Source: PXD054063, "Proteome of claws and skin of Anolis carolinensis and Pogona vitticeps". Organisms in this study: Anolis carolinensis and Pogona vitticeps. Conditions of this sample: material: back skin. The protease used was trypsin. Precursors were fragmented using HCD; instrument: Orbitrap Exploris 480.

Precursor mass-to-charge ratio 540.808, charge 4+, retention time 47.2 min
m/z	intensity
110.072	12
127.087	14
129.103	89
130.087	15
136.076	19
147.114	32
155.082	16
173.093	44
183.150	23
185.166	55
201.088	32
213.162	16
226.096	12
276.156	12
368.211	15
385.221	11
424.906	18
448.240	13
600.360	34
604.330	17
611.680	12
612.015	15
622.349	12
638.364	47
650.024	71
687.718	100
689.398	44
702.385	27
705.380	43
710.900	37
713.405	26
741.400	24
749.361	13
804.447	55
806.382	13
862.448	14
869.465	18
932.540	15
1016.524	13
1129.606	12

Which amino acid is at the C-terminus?
Lysine (K).

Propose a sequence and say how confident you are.
VLDRPGPPEGPLKVTGVTAEK - 0.99

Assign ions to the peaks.
127.087: internal PG-28, 129.103: y1-18, 130.087: y1-17, 147.114: y1, 155.082: internal PG, 173.093: internal TA, 185.166: a2, 201.088: internal AE, 213.162: b2, 276.156: y2, 368.211: b7^2+, 385.221: internal LDR, 448.240: y4, 600.360: y12^2+, 604.330: y6, 611.680: y18^3+, 612.015: y18^3+ iso1, 638.364: b6, 650.024: y19^3+, 687.718: y20^3+, 705.380: y7, 713.405: y14^2+, 804.447: y8, 932.540: y9

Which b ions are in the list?
b2, b6 and b7.

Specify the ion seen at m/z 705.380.
Peak at m/z 705.380, assigned y7: the last 7 residues (TGVTAEK), charge 1+.